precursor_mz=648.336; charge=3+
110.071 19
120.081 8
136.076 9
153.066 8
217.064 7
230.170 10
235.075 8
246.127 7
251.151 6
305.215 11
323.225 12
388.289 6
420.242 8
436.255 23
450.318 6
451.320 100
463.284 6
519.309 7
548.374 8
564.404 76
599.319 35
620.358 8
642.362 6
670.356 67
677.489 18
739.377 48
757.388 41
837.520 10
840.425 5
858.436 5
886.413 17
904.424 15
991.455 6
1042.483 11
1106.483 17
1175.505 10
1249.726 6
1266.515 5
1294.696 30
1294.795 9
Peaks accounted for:
- y1, 451.320
- y2, 564.404
- y3, 677.489
- y4, 837.520
- b1, 436.255
- b2, 599.319
- b3, 670.356
- b4, 757.388
- b5, 904.424
- b6, 991.455
- b7, 1106.483
- b8, 1266.515
- b4-H2O, 739.377
- b5-CH4SO, 840.425
- b5-H2O, 886.413
- b7-CH4SO, 1042.483
- a3, 642.362
- int. SM(ox)-H2O, 217.064
- int. SM(ox), 235.075
- immonium Y, 136.076
- tag ion, 305.215
Peptide candidates:
* (tmtpro)-MYASM(ox)SDC(cam)LIK(tmtpro) (prob. 99%)
Chemical formula: C71[13C]14H141N15[15N]4O25S3; Monoisotopic mass: 1941.9859 Da; Matched intensity: 75%; Cleavages seen: 10 of 10; From protein: Mitochondrial glutamate carrier 1 (Slc25a22, A0A0G2K5L2); Protein positions: 45-55

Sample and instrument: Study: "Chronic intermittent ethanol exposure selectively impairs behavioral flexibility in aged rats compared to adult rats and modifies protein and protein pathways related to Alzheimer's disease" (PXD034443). The sample was sourced from Rattus norvegicus. The enzyme used for digestion was trypsin. Spectra from Q Exactive HF.